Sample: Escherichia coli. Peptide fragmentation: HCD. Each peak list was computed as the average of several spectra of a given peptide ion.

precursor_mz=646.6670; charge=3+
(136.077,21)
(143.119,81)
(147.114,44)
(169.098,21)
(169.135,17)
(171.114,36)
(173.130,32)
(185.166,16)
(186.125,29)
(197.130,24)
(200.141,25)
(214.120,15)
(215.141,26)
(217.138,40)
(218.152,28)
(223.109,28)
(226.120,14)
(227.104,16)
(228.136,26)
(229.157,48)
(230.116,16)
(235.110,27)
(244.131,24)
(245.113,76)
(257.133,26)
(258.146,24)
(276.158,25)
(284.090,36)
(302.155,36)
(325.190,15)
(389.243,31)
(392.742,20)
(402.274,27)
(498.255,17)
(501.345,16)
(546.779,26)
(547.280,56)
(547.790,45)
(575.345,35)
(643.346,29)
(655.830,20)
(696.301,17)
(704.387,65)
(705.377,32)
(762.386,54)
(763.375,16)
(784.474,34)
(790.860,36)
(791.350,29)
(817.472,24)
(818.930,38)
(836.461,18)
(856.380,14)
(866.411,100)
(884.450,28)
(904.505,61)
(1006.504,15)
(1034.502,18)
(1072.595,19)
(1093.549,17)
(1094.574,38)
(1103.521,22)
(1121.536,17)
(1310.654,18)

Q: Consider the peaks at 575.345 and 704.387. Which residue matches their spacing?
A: Peak-to-peak difference 129.042; matches glutamate (E), residue mass 129.043.

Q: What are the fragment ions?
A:
143.119  a2
147.114  y1
169.098  int PA
171.114  b2
186.125  int NV-28
200.141  int LN-28
214.120  int NV
228.136  int LN
258.146  y2-18
276.158  y2
302.155  b3
389.243  y3
498.255  int PASIE
575.345  y5
655.830  y12^2
704.387  y6
762.386  y14^2
817.472  y7
818.930  y15^2
866.411  b8
884.450  y16^2
904.505  y8
1006.504  a10
1034.502  b10
1072.595  y10
1093.549  a11
1103.521  b11-18
1121.536  b11
1310.654  y12

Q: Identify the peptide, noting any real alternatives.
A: GLMLNVTDPASIESVLEK with a sodium ion in place of a proton (+21.982 Da); the site is not settled
Assignment confidence: firm, 99%

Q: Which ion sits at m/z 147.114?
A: m/z 147.114 is due to y1, that is, the last residue (K), charge 1+.

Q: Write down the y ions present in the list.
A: y1, y2, y3, y5, y6, y7, y8, y10, y12, y14, y15 and y16.